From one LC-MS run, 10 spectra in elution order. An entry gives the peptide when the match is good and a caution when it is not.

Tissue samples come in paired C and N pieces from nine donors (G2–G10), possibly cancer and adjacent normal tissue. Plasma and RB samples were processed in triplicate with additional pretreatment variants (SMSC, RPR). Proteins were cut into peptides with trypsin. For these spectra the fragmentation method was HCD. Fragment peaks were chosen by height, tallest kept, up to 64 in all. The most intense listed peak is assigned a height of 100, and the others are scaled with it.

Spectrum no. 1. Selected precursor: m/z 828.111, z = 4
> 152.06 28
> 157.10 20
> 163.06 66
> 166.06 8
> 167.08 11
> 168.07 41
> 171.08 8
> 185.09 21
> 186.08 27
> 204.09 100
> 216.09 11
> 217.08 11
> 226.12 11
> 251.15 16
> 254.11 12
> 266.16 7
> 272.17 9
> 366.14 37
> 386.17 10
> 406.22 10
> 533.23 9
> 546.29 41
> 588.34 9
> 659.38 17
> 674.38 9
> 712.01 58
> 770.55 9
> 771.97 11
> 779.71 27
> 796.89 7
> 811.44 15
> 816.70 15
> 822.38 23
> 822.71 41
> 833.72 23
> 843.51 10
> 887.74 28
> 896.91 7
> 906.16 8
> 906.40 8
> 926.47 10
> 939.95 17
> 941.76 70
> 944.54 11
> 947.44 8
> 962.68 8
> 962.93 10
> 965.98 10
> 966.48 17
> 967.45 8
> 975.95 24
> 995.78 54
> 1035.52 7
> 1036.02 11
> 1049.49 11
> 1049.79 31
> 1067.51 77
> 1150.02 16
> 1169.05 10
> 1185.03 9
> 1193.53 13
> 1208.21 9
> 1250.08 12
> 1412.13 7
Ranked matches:
* IHM[Oxidation]DC[Carbamidomethyl]SN[Glycan:HexNAc2Hex6]LTALATSKPR (prob. 0.90)
Modified residues: oxidation on M3, carbamidomethylation on C5 and an N-glycan of composition HexNAc2Hex6 on N7
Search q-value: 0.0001
Peaks accounted for:
168.07 → ox HexNAc-2H2O
186.08 → ox HexNAc-H2O
204.09 → ox HexNAc
251.15 → b2
272.17 → y2
366.14 → ox HexHexNAc
588.34 → y5
659.38 → y6
712.01 → Y1 3+
779.71 → Y2 3+
833.72 → Y3 3+
843.51 → y8
887.74 → Y4 3+
941.76 → Y5 3+
944.54 → y9
965.98 → Y0 2+
966.48 → Y0 2+ isotope
1067.51 → Y1 2+
1169.05 → Y2 2+
1250.08 → Y3 2+
1412.13 → Y5 2+

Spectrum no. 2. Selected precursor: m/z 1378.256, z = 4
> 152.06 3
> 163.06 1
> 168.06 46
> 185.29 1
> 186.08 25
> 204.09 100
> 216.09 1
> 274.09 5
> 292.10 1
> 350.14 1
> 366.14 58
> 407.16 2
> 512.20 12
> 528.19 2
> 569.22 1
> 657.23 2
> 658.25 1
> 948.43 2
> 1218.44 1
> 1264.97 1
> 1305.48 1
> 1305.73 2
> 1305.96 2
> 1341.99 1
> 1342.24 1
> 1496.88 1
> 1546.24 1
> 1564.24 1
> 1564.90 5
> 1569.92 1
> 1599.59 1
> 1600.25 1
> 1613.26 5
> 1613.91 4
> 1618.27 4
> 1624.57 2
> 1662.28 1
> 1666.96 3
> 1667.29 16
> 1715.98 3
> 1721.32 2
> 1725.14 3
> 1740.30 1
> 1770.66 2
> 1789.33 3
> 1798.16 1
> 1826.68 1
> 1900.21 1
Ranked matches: unknown

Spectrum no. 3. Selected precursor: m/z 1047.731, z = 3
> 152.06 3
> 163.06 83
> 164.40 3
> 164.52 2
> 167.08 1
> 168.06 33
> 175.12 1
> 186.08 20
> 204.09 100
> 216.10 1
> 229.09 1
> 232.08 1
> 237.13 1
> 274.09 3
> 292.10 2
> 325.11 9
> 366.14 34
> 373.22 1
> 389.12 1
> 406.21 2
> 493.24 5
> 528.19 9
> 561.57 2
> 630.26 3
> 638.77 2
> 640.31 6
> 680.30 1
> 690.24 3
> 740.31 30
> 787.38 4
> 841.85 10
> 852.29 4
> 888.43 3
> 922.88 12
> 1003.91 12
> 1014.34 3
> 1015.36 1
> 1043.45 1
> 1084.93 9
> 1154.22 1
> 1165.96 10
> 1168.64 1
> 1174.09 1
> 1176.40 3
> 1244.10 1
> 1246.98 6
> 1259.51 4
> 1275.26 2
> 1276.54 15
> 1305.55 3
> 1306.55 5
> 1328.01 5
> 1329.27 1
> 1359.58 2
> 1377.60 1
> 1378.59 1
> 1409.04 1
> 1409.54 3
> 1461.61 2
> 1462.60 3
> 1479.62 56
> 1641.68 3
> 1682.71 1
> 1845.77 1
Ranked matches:
* NNC[Carbamidomethyl]TFFSC[Carbamidomethyl]VK with an N-glycan of about 1865 Da, composition not settled (prob. 0.90)
Peaks accounted for:
168.06 → ox HexNAc-2H2O
186.08 → ox HexNAc-H2O
204.09 → ox HexNAc
229.09 → b2
366.14 → ox HexHexNAc
389.12 → b3
406.21 → y3
493.24 → y4
528.19 → ox Hex2HexNAc
561.57 → Y2 3+
638.77 → Y0 2+
640.31 → y5
740.31 → Y1 2+
787.38 → y6
841.85 → Y2 2+
888.43 → y7
922.88 → Y3 2+
1003.91 → Y4 2+
1014.34 → b8-NH3
1084.93 → Y5 2+
1276.54 → Y0
1479.62 → Y1

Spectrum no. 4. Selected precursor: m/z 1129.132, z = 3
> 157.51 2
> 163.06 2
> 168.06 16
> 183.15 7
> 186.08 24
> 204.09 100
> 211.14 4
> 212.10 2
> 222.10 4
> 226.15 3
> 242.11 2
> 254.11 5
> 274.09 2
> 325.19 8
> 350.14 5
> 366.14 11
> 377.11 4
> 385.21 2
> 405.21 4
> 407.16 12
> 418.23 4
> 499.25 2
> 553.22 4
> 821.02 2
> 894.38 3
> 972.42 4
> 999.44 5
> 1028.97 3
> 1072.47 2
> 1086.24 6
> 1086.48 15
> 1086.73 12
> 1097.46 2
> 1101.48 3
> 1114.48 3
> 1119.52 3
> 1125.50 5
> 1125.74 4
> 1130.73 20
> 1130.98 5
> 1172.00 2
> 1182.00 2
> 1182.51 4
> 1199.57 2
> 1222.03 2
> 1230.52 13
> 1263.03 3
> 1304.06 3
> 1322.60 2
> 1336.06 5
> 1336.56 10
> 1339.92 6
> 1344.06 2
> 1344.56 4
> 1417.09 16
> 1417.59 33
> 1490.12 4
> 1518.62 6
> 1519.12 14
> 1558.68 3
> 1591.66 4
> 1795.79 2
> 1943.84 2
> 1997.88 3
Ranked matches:
* TC[Carbamidomethyl]DWLPKPNMSASC[Carbamidomethyl]K carrying about 1591 Da of N-glycan of unsettled composition (prob. 0.90)
Peaks accounted for:
168.06 → ox HexNAc-2H2O
186.08 → ox HexNAc-H2O
204.09 → ox HexNAc
366.14 → ox HexHexNAc
377.11 → b3
894.38 → y8
999.44 → Y1 2+
1072.47 → Y1+Fuc 2+
1119.52 → y10
1182.00 → Y3 2+
1182.51 → Y3 2+ isotope
1263.03 → Y4 2+
1344.06 → Y5 2+
1344.56 → Y5 2+ isotope
1997.88 → Y1

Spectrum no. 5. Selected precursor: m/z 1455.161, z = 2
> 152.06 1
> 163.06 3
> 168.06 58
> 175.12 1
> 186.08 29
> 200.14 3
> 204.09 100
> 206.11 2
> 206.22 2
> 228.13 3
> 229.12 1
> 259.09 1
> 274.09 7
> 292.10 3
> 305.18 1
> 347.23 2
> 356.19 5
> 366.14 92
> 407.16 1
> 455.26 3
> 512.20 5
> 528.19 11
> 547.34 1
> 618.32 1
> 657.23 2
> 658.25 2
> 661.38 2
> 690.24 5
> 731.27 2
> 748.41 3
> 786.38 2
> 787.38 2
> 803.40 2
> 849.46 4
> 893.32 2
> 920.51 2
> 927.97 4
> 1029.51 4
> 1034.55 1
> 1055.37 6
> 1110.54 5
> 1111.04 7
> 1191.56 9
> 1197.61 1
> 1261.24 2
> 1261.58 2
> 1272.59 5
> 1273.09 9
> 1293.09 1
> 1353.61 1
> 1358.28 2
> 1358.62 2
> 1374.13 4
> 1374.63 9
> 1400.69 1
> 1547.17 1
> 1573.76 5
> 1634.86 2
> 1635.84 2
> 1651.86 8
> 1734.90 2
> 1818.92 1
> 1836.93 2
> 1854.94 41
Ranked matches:
* NLQVYNATSNSLTVK carrying about 1257 Da of N-glycan of unsettled composition (prob. 0.90)
Peaks accounted for:
168.06 → ox HexNAc-2H2O
186.08 → ox HexNAc-H2O
200.14 → a2
204.09 → ox HexNAc
228.13 → b2
347.23 → y3
356.19 → b3
366.14 → ox HexHexNAc
455.26 → b4
528.19 → ox Hex2HexNAc
547.34 → y5
618.32 → b5
661.38 → y6
748.41 → y7
786.38 → b7-NH3
803.40 → b7
849.46 → y8
920.51 → y9
927.97 → Y1 2+
1029.51 → Y2 2+
1034.55 → y10
1110.54 → Y3 2+
1111.04 → Y3 2+ isotope
1191.56 → Y4 2+
1197.61 → y11
1272.59 → Y5 2+
1273.09 → Y5 2+ isotope
1651.86 → Y0
1854.94 → Y1

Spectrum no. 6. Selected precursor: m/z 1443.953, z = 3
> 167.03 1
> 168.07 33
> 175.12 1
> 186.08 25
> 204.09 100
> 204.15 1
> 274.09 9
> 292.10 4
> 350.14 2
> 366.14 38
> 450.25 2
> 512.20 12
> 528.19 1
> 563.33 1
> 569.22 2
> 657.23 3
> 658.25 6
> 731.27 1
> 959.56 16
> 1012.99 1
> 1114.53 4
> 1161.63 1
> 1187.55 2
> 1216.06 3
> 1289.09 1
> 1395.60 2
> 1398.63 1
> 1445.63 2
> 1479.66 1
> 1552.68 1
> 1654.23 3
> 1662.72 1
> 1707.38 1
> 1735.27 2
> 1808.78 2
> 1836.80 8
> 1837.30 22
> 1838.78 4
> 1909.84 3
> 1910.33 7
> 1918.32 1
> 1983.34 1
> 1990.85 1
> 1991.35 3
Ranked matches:
* SSC[Carbamidomethyl]GKEN[Glycan:HexNAc6Hex4Fuc1NeuAc1]TSDPSLVIAFGR selected as M+1 (prob. 0.90)
Modified residues: carbamidomethylation on C3 and an N-glycan of composition HexNAc6Hex4Fuc1NeuAc1 on N7
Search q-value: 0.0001
Peaks accounted for:
168.07 → ox HexNAc-2H2O
175.12 → y1
186.08 → ox HexNAc-H2O
204.09 → ox HexNAc
274.09 → ox NeuAc-H2O
292.10 → ox NeuAc
366.14 → ox HexHexNAc
450.25 → y4
512.20 → ox HexHexNAcFuc
528.19 → ox Hex2HexNAc
563.33 → y5
657.23 → ox HexHexNAcNeuAc
959.56 → y9
1012.99 → Y0 2+
1114.53 → Y1 2+
1161.63 → y11
1187.55 → Y1+Fuc 2+
1216.06 → Y2 2+
1289.09 → Y2+Fuc 2+
1445.63 → b14-NH3

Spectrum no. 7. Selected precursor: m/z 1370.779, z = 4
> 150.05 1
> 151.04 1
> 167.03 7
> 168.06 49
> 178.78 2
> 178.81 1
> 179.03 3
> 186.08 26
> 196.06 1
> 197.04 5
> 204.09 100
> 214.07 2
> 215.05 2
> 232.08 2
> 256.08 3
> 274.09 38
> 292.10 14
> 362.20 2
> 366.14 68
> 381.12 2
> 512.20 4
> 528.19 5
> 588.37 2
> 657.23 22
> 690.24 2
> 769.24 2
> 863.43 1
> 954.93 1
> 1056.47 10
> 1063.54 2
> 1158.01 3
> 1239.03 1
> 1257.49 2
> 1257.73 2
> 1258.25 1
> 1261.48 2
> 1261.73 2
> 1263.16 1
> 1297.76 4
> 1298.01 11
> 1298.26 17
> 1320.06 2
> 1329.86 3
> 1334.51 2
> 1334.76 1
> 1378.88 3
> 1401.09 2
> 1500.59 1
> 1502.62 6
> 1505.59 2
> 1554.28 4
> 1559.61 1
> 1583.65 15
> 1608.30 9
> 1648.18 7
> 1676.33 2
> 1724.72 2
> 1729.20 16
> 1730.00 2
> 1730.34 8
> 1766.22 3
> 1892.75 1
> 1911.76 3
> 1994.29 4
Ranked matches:
* YGC[Carbamidomethyl]C[Carbamidomethyl]PMPN[Glycan:HexNAc3Hex4Fuc1NeuAc1]ATC[Carbamidomethyl]C[Carbamidomethyl]SDHLHC[Carbamidomethyl]C[Carbamidomethyl]PQDTVC[Carbamidomethyl]DLIQSK selected as M+1 (prob. 0.90)
Modified residues: carbamidomethylation on C3, carbamidomethylation on C4, an N-glycan of composition HexNAc3Hex4Fuc1NeuAc1 on N8, carbamidomethylation on C11, carbamidomethylation on C12, carbamidomethylation on C18, carbamidomethylation on C19 and carbamidomethylation on C25
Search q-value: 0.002
Peaks accounted for:
168.06 → ox HexNAc-2H2O
186.08 → ox HexNAc-H2O
204.09 → ox HexNAc
274.09 → ox NeuAc-H2O
292.10 → ox NeuAc
362.20 → y3
366.14 → ox HexHexNAc
381.12 → b3
512.20 → ox HexHexNAcFuc
528.19 → ox Hex2HexNAc
588.37 → y5
657.23 → ox HexHexNAcNeuAc
769.24 → b6
863.43 → y7
1063.54 → y9
1329.86 → Y1 3+
1505.59 → Y4 3+
1559.61 → Y5 3+
1892.75 → Y0 2+
1994.29 → Y1 2+

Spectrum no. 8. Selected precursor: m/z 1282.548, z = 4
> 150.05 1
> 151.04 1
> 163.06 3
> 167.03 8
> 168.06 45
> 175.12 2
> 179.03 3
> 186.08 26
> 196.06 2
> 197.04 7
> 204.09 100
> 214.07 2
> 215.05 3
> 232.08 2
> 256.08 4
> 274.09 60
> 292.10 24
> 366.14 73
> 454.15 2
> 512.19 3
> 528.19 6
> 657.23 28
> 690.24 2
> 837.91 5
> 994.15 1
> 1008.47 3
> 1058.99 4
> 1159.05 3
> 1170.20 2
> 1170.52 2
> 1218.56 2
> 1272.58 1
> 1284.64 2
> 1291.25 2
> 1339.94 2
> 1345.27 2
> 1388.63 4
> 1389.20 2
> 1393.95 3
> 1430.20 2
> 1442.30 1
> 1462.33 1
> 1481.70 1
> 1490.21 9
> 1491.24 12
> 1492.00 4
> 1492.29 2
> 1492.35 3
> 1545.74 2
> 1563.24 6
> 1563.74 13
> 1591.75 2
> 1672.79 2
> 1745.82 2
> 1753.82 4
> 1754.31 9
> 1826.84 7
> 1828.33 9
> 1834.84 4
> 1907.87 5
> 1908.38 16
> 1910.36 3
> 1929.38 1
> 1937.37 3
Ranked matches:
* FVNVTVTPEDQC[Carbamidomethyl]RPNNVC[Carbamidomethyl]TGVLTR + an N-glycan of composition HexNAc4Hex5Fuc1NeuAc2 (+2350.830 Da) (site open) (prob. 0.90)
Peaks accounted for:
168.06 → ox HexNAc-2H2O
175.12 → y1
186.08 → ox HexNAc-H2O
204.09 → ox HexNAc
274.09 → ox NeuAc-H2O
292.10 → ox NeuAc
366.14 → ox HexHexNAc
512.19 → ox HexHexNAcFuc
528.19 → ox Hex2HexNAc
657.23 → ox HexHexNAcNeuAc
837.91 → y14 2+
1008.47 → y17 2+
1058.99 → y18 2+
1159.05 → y20 2+
1490.21 → Y1 2+
1563.24 → Y1+Fuc 2+
1563.74 → Y1+Fuc 2+ isotope
1591.75 → Y2 2+
1672.79 → Y3 2+
1834.84 → Y5 2+

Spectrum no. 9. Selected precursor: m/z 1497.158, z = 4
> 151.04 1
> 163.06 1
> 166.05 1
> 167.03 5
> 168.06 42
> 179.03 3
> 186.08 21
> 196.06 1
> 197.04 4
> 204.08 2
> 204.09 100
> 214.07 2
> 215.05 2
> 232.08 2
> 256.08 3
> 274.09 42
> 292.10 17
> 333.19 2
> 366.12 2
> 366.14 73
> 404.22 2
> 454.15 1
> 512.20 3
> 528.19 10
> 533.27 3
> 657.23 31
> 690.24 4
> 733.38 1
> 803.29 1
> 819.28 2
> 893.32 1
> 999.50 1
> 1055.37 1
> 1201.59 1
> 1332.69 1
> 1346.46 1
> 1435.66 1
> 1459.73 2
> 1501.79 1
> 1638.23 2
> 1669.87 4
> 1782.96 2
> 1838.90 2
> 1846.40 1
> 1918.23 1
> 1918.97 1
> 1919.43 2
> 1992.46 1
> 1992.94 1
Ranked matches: no reliable match

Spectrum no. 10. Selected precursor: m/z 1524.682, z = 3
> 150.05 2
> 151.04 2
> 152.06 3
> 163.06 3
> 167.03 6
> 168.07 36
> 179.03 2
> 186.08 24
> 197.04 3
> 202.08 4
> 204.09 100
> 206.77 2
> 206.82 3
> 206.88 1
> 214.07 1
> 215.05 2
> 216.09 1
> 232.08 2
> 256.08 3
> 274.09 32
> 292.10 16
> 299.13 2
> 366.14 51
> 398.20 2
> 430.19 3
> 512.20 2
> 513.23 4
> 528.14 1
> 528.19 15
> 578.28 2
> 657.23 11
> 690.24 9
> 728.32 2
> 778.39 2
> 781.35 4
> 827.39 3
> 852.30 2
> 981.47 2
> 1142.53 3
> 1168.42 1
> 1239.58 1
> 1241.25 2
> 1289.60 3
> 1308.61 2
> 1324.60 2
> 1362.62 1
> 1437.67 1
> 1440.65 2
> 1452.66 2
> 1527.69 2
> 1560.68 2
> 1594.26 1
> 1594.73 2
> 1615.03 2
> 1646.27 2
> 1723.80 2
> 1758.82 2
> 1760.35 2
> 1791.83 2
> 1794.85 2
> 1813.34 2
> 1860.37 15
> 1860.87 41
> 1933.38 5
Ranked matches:
* SNLDPSNVDSLFYAAQASQALSGC[Carbamidomethyl]EISISNETK carrying about 1054 Da of N-glycan of unsettled composition, taking the precursor as the M+1 isotope peak (prob. 0.90)
Peaks accounted for:
168.07 → ox HexNAc-2H2O
186.08 → ox HexNAc-H2O
202.08 → b2
204.09 → ox HexNAc
299.13 → int. PSN
366.14 → ox HexHexNAc
398.20 → int. PSNV
430.19 → b4
513.23 → int. PSNVD
528.19 → ox Hex2HexNAc
578.28 → y5
728.32 → b7
778.39 → y7
827.39 → b8
1142.53 → b11
1289.60 → b12
1324.60 → y12
1437.67 → y13
1452.66 → b13
1594.73 → b15
1723.80 → y16
1758.82 → Y0 2+
1794.85 → y17
1860.37 → Y1 2+
1860.87 → Y1 2+ isotope